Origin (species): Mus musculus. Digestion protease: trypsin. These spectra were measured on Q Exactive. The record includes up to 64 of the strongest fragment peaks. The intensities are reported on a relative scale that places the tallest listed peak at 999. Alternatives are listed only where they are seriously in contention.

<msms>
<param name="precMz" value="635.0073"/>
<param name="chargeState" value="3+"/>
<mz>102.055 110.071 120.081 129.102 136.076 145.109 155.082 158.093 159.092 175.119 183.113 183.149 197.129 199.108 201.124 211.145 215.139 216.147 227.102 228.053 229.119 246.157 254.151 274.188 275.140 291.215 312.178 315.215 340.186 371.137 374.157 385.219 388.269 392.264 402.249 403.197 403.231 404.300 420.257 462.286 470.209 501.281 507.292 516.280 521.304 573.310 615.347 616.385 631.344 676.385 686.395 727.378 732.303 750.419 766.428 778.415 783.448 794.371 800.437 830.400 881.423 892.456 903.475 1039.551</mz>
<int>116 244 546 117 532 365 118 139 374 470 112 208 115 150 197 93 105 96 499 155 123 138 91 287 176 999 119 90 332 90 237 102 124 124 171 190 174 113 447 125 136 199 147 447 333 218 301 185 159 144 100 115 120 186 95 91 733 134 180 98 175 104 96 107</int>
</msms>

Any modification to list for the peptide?
Yes. Modification entry: an iTRAQ 4-plex tag on the N-terminus.

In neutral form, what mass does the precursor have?
1902.000 Da, obtained as 3 × (m/z − 1.00728).

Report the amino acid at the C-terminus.
Arginine, R.

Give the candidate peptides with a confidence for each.
(itraq4)-EELVYNLDPLNNLGR
Match confidence: 0.99

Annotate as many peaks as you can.
imm E	102.055
imm Y	136.076
cleaved tag	145.109
y1-NH3	158.093
y1	175.119
a1	246.157
b2	403.197
b3	516.280
y5	573.310
b4	615.347
y6	686.395
a5	750.419
y7-NH3	766.428
b5	778.415
y7	783.448
b6	892.456

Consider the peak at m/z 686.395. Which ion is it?
m/z 686.395: y6, the last 6 residues (LNNLGR), charge 1+.

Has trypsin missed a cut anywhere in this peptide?
No, none.

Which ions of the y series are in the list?
y1, y5, y6 and y7.